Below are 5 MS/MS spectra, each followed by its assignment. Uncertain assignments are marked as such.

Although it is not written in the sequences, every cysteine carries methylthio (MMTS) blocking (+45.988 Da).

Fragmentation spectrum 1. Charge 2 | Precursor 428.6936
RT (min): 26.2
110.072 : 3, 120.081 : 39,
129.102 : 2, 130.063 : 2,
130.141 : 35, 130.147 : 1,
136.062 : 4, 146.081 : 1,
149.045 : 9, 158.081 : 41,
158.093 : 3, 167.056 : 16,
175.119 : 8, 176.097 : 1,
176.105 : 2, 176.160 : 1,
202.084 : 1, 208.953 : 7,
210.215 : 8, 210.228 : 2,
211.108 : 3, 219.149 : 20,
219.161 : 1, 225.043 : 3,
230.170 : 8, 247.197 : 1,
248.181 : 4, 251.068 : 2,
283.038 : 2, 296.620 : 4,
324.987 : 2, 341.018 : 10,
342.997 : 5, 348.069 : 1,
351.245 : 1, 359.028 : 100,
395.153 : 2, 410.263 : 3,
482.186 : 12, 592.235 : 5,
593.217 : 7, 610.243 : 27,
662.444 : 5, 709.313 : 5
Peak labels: 175.119 is y1, 395.153 is y3, 482.186 is y4, 610.243 is y5, 709.313 is y6, 158.093 is y1-NH3, 592.235 is y5-H2O, 296.620 is y5-H2O++, 593.217 is b5-H2O, 219.149 is a2, 120.081 is immonium F
Sequence: FVQSCAR, probability 0.98
Matched intensity: 31%; Backbone bonds with an ion: 5 of 6

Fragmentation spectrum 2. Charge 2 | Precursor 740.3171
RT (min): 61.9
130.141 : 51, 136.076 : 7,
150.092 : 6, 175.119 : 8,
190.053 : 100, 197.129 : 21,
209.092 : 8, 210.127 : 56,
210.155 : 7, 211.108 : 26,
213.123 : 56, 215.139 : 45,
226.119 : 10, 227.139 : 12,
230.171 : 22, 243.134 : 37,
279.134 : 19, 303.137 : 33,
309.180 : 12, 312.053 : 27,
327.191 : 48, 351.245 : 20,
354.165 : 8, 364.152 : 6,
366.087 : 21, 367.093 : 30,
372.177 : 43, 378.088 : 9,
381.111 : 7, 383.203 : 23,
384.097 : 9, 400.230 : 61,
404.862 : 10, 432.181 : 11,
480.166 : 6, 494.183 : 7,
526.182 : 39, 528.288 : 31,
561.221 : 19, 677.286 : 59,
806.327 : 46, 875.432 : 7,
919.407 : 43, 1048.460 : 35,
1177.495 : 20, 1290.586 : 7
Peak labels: 175.119 is y1, 400.230 is y4, 528.288 is y6, 677.286 is y7, 806.327 is y8, 919.407 is y9, 1048.460 is y10, 1177.495 is y11, 1290.586 is y12, 190.053 is b1, 303.137 is b2, 432.181 is b3, 561.221 is b4, 383.203 is y4-NH3, 215.139 is int. LE-CO, 226.119 is int. GAP, 243.134 is int. LE, 354.165 is int. LEE-H2O, 372.177 is int. LEE
Sequence: (ac)-M(ox)LEELECGAPGAR, probability 0.99
Matched intensity: 54%; Backbone bonds with an ion: 9 of 12

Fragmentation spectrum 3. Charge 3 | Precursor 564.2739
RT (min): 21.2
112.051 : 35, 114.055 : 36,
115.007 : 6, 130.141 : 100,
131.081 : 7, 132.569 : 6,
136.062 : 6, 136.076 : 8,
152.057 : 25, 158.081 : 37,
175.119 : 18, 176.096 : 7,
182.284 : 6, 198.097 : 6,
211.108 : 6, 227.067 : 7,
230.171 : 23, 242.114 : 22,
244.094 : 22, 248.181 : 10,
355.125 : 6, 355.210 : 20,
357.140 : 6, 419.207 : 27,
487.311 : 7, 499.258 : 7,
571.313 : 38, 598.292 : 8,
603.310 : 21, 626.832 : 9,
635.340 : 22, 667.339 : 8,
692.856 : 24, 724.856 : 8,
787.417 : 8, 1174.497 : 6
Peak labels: -
Sequence: no reliable match

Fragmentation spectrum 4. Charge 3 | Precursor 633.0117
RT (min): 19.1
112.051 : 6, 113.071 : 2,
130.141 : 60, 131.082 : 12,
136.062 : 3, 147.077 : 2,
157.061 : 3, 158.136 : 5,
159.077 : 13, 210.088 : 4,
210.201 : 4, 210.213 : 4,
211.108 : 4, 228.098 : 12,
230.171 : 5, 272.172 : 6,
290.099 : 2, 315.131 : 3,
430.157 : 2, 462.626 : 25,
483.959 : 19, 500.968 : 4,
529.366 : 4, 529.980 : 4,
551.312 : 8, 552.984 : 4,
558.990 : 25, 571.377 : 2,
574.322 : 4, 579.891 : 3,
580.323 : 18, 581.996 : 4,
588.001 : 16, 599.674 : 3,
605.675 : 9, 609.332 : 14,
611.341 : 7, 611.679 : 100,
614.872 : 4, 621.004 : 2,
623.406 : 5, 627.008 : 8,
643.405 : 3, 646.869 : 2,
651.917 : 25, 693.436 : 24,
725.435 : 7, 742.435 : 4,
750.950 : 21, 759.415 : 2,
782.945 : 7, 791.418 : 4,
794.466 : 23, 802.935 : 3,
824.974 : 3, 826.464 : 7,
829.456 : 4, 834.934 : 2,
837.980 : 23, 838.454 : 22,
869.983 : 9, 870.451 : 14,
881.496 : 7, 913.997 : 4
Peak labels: -
Sequence: no reliable match

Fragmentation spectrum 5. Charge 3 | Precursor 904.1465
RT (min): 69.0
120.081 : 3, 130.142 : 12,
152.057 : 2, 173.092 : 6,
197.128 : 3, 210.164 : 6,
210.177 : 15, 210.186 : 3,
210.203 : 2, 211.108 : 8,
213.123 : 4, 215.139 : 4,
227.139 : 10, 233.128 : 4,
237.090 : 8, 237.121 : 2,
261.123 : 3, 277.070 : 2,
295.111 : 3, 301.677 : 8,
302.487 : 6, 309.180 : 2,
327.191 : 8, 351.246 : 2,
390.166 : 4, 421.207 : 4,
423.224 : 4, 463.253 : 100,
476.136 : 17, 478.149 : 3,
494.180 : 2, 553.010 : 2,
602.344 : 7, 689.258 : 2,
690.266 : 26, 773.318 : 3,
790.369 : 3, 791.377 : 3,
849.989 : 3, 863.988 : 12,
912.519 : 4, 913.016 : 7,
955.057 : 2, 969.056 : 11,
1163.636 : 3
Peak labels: -
Sequence: unidentified

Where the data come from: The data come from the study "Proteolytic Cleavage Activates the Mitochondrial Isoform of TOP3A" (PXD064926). Organism of origin: Homo sapiens. Crude mitochondria, affinity pulldown of tagged C-terminal TOP3A fragment, protein-level TMT labelling of free N-termini, reduction/alkylation, trypsin digestion; nanoLC C18 60 min gradient, Q Exactive HF DDA HCD, semi-tryptic search. Conditions of this sample: strain: Flp-In T-REx 293; material: mitochondria; genotype: inducible expression of C-terminally tagged wild type TOP3A; time: 2 days induction; extract: affinity pulldown of TOP3A C-terminal cleavage fragment; method: N-terminal TMT labelling, semi-tryptic, Q Exactive HF. Digested with trypsin. The experiment used HCD for fragmentation.